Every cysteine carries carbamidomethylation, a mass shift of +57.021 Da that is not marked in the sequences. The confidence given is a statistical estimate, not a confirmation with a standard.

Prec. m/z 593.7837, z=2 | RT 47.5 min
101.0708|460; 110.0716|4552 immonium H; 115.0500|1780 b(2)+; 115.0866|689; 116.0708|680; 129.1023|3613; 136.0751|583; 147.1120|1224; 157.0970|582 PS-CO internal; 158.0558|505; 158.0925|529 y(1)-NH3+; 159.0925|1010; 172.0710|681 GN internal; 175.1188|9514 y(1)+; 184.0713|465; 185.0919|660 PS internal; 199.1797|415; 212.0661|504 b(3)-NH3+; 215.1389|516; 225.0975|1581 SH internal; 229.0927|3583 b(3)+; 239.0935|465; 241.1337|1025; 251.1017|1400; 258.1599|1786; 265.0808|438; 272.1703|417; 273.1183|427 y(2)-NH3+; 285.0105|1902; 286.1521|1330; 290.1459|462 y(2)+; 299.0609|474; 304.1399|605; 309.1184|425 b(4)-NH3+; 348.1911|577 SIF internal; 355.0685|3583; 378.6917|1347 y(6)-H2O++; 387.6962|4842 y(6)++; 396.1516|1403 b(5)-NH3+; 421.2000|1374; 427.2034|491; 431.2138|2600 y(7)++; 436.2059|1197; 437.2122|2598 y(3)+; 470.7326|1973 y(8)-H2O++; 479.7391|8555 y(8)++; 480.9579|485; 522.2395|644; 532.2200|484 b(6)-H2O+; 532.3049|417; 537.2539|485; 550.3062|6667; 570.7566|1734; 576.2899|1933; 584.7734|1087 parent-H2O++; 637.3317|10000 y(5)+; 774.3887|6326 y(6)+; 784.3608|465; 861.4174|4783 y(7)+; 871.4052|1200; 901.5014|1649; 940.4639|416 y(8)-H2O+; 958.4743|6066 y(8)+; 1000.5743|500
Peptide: GGNPSHSIFDR (0.99)
Modified residues: none
Elemental formula: C50H75N17O17
Mass error: +0.1 ppm
Matched intensity: 65%
Bonds covered: 8 of 10
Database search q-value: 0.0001

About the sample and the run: Proteins were subjected to digestion with trypsin. The data come from Q Exactive.